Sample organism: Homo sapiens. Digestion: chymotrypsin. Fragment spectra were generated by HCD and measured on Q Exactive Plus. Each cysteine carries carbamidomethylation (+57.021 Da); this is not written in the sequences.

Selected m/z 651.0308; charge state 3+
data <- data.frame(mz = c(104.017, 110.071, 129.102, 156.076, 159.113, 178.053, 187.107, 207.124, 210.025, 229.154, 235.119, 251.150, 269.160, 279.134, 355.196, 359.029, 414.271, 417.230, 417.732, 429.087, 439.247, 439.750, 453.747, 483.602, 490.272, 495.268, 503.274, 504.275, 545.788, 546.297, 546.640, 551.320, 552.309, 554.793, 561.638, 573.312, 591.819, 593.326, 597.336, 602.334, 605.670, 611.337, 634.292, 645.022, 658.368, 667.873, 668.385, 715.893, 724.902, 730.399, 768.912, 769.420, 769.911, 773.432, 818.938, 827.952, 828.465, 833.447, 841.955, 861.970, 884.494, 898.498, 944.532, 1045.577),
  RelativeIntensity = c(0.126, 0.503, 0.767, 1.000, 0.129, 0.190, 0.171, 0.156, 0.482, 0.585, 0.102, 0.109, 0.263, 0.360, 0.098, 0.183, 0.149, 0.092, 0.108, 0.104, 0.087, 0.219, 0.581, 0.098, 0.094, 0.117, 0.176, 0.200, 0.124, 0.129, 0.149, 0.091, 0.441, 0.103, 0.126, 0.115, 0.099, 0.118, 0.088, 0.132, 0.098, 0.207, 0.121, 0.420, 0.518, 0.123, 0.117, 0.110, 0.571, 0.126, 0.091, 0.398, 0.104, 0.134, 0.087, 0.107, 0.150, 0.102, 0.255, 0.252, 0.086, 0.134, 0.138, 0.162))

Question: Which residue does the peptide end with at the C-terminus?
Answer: Histidine (H).

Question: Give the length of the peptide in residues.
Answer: It has 17 residues.

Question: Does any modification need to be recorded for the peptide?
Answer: No, nothing to report.

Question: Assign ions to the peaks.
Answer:
ion	m/z
y(1)	156.076
y(2)	269.160
y(4)	503.274
y(6)	730.399
y(8)	944.532
y(9)	1045.577
y(10)++	591.819
b(5)	573.312
b(7)	769.420
b(8)++	453.747
b(9)++	504.275
b(10)++	554.793
b(11)++	611.337
b(12)++	667.873
b(13)++	724.902
b(14)++	773.432
b(15)++	841.955
b(16)++	898.498
y(2)-H2O	251.150
b(9)-H2O++	495.268
b(10)-H2O++	545.788
b(11)-H2O++	602.334
b(13)-H2O++	715.893
b(15)-NH3++	833.447
prec-H2O+++	645.022
int(PH-CO)	207.124
int(PH)	235.119
Imm-H	110.071

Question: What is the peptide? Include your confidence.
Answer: SRNSKPVHTTILNPHIH, probability 90%